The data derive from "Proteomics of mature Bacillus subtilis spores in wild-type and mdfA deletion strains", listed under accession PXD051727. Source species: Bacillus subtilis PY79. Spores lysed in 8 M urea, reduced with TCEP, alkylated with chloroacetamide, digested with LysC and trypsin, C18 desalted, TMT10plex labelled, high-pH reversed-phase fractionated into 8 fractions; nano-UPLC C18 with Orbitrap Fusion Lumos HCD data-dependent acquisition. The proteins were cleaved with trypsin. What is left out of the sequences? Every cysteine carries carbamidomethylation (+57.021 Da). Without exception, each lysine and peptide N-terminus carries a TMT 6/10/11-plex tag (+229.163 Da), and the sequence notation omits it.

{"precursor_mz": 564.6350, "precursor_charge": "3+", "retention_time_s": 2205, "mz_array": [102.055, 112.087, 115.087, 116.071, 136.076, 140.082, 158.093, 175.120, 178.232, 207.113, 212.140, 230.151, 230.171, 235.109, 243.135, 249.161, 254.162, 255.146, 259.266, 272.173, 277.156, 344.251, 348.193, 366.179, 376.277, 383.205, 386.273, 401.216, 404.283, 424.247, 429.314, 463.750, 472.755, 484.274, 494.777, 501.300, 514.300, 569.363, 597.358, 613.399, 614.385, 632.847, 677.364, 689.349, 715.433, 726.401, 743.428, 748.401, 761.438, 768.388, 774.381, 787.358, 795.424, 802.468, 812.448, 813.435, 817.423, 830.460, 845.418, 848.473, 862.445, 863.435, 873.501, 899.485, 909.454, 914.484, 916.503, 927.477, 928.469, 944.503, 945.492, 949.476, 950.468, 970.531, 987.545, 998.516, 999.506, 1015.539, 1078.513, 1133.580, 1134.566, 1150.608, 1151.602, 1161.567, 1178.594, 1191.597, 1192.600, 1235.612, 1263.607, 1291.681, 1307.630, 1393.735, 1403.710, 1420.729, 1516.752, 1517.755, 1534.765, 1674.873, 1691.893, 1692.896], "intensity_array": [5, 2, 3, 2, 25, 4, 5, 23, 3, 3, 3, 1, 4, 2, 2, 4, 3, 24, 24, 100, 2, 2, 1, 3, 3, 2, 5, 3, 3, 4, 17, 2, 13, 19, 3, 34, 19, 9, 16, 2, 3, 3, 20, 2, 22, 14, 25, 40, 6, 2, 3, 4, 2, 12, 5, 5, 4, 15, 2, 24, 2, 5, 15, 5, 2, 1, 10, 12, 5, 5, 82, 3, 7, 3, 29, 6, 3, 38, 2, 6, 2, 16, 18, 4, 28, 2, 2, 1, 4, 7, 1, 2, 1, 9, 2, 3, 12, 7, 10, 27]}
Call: RDIESNAYLEPR 99%
Chemical formula: C70[13C]4H119N20[15N]O24 | Error: -0.6 ppm | Share of listed intensity explained: 67% | Measured neutral mass: 1690.883 Da | Residues the ladder does not order: none
Ions assigned:
102.055	imm. E
112.087	imm. R-NH3
136.076	imm. Y
158.093	y1-NH3
175.120	y1
207.113	internal AY-CO
230.171	intact tag
235.109	internal AY
243.135	internal IE
249.161	internal YL-CO
254.162	y2-H2O
255.146	y2-NH3
272.173	y2
277.156	internal YL
348.193	internal AYL
383.205	y3-H2O
386.273	b1
401.216	y3
463.750	b6-H2O++
472.755	b6++
484.274	b2-NH3
501.300	b2
514.300	y4
597.358	b3-NH3
614.385	b3
677.364	y5
715.433	a4
726.401	b4-NH3
743.428	b4
748.401	y6
802.468	a5
812.448	b5-H2O
813.435	b5-NH3
830.460	b5
845.418	y7-NH3
862.445	y7
916.503	a6
927.477	b6-NH3
944.503	b6
949.476	y8
987.545	a7
998.516	b7-NH3
1015.539	b7
1078.513	y9
1150.608	a8
1151.602	a8 iso1
1178.594	b8
1191.597	y10
1192.600	y10 iso1
1291.681	b9
1403.710	b10-NH3
1420.729	b10
1691.893	prec